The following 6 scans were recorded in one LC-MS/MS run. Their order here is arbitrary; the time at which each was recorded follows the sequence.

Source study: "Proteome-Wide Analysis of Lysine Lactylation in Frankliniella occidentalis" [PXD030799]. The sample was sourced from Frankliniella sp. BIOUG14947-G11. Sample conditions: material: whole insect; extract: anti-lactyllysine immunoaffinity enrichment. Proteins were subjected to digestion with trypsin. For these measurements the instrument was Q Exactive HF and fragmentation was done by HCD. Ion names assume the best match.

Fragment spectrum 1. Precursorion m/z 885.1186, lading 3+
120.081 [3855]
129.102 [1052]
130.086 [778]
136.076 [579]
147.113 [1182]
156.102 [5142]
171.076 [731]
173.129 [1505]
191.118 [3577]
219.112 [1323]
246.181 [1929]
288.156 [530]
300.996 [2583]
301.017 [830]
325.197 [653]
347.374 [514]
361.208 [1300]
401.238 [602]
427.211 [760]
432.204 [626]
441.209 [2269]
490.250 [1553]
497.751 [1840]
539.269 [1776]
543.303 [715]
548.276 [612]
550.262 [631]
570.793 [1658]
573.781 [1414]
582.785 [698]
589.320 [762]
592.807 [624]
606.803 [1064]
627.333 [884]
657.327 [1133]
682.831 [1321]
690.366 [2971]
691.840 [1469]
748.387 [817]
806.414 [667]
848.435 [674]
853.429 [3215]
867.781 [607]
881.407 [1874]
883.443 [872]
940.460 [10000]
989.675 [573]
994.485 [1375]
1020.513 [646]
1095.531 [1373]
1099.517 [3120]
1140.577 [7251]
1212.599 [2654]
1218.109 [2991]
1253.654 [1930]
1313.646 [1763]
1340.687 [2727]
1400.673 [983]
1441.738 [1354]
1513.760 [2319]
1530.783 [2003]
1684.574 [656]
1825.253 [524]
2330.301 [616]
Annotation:
120.08 immonium F
129.10 y1-H2O
130.09 y1-NH3
136.08 immonium Y
147.11 y1
191.12 a2
219.11 b2
246.18 y2
288.16 internal K[Lactyl]S
325.20 internal PAR
361.21 y3
401.24 internal SLK[Lactyl]
490.25 y4
543.30 b5
550.26 b10²⁺
570.79 y9²⁺
589.32 y5
606.80 b11²⁺
627.33 y10²⁺
657.33 b12²⁺
690.37 y6
691.84 b13-H2O²⁺
748.39 b14-H2O²⁺
848.44 b15-H2O²⁺
853.43 y7
883.44 b8
940.46 y8
1099.52 b10
1140.58 y9
1212.60 b11
1218.11 y21²⁺
1253.65 y10
1313.65 b12
1340.69 y11
1400.67 b13
1441.74 y12
1513.76 b14
Proposed peptide: AFPARPENSELTSLK[Lactyl]SYTVEDVK
Probability: 0.90
Close rivals: nothing close
Retention time: 54.5 min

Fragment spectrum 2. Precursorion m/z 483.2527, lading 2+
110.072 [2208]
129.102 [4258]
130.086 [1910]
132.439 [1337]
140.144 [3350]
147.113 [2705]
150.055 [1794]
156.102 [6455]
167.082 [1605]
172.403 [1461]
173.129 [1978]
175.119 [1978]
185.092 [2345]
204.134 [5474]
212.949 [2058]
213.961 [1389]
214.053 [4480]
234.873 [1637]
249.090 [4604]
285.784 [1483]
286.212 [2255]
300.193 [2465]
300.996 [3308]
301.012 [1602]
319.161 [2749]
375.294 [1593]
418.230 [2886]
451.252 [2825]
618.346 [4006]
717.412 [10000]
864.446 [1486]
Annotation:
129.10 y1-H2O
130.09 y1-NH3
147.11 y1
185.09 b2-CH4SO
204.13 y2
249.09 b2
319.16 y3
418.23 y4
451.25 p-CH4SO²⁺
618.35 y5
717.41 y6
864.45 y7
Proposed peptide: TM[Oxidation]VK[Lactyl]VDGK
Probability: 0.90
Close rivals: nothing close
Retention time: 15.5 min

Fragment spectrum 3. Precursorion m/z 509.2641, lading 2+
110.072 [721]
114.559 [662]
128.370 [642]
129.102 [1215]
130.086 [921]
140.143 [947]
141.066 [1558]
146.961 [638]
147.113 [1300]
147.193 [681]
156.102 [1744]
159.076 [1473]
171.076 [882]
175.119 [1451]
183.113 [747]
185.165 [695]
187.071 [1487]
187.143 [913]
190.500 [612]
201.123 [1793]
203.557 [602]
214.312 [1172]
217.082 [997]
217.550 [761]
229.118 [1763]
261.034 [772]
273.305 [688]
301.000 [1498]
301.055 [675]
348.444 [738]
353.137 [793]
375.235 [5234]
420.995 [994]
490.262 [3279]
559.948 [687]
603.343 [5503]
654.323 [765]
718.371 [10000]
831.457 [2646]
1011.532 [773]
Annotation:
159.08 a2
175.12 y1
187.07 b2
201.12 internal DI-CO
229.12 internal DI
375.24 y2
490.26 y3
603.34 y4
718.37 y5
831.46 y6
Proposed peptide: ADIDLDK[Lactyl]R
Probability: 0.90
Close rivals: nothing close
Retention time: 33.0 min

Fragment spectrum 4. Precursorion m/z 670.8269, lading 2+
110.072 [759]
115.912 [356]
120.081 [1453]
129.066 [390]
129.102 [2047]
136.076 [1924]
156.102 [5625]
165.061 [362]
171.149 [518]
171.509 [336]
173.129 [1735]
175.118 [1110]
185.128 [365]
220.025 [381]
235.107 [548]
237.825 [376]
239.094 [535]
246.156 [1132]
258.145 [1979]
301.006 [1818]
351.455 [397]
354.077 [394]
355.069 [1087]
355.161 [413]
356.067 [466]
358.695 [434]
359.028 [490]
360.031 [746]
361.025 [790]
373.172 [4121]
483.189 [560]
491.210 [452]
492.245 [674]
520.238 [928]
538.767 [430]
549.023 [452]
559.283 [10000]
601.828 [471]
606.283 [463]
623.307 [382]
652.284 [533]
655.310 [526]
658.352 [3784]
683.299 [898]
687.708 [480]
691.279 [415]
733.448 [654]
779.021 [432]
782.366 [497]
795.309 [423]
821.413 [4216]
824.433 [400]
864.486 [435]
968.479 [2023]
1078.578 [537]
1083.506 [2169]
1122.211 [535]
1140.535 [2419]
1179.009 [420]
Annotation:
120.08 immonium F
136.08 immonium Y
173.13 a1
175.12 y1
246.16 y2
258.15 b2
355.16 b3-H2O
373.17 b3
483.19 internal GDFY
492.25 a4
520.24 b4
559.28 y5
655.31 a5
658.35 y6
683.30 b5
782.37 b6
821.41 y7
968.48 y8
1083.51 y9
1140.54 y10
Proposed peptide: K[Lactyl]GDFYVPSEAR
Probability: 0.90
Close rivals: nothing close
Retention time: 39.7 min

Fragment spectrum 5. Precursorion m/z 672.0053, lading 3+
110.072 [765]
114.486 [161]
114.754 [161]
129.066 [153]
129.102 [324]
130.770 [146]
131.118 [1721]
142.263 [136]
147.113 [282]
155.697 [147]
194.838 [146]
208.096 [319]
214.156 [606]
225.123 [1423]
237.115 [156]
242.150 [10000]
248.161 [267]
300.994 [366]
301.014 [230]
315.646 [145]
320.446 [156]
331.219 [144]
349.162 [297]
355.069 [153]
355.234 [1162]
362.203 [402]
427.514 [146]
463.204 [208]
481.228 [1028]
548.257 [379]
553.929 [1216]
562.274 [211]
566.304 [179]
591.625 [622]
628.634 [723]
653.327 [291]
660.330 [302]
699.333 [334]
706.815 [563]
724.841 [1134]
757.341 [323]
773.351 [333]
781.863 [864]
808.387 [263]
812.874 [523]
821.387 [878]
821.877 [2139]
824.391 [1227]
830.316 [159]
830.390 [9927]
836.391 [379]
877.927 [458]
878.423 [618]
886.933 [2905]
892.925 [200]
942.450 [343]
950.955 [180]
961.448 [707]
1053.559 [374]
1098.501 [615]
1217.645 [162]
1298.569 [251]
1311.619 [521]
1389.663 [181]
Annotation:
110.07 immonium H
129.10 y1-H2O
147.11 y1
214.16 a2
225.12 b2-NH3
242.15 b2
248.16 y2
349.16 internal PNH
355.23 b3
362.20 y3
463.20 internal PNHN
481.23 y8²⁺
553.93 y14³⁺
562.27 internal PNHNV
591.63 y15³⁺
653.33 y5
699.33 internal PNHNVH
724.84 y12²⁺
773.35 y13-NH3²⁺
781.86 y13²⁺
821.39 y14-H2O²⁺
821.88 y14-NH3²⁺
824.39 y7
830.39 y14²⁺
877.93 y15-H2O²⁺
878.42 y15-NH3²⁺
886.93 y15²⁺
942.45 y16-NH3²⁺
950.96 y16²⁺
961.45 y8
1053.56 b9
1098.50 y9
1311.62 y11
Proposed peptide: LQIPNHNVHHGNYQNTK
Probability: 0.99
Close rivals: nothing close
Retention time: 15.0 min

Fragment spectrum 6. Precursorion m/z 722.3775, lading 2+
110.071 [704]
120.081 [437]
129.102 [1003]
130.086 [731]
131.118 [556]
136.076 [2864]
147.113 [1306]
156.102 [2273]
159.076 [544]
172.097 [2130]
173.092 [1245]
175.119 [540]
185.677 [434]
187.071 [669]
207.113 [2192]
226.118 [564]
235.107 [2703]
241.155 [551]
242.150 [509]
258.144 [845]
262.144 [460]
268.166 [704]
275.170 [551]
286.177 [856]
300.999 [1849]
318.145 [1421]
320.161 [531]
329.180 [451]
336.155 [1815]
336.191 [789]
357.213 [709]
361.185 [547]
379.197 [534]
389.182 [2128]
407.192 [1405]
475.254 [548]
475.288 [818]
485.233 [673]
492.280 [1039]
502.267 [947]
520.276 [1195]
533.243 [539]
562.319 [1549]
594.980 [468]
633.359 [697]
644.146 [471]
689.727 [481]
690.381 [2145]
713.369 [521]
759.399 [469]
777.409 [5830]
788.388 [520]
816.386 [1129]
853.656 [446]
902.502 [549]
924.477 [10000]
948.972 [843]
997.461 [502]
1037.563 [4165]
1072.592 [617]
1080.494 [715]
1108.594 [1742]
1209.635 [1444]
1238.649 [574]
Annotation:
120.08 immonium F
129.10 y1-H2O
130.09 y1-NH3
136.08 immonium Y
147.11 y1
159.08 internal AS
173.09 internal AT
207.11 a2
235.11 b2
258.14 y2-NH3
268.17 internal TAL-H2O
275.17 y2
286.18 internal TAL
318.15 b3-H2O
329.18 internal K[Lactyl]Q
336.16 b3
357.21 internal ATAL
379.20 a4
389.18 b4-H2O
407.19 b4
475.29 y3
492.28 a5
502.27 b5-H2O
520.28 b5
562.32 y4
633.36 y5
690.38 y6
713.37 p-H2O²⁺
759.40 y7-H2O
777.41 y7
924.48 y8
1037.56 y9
1108.59 y10
1209.64 y11
Proposed peptide: YATALFSGASK[Lactyl]QK
Probability: 0.90
Close rivals: nothing close
Retention time: 39.1 min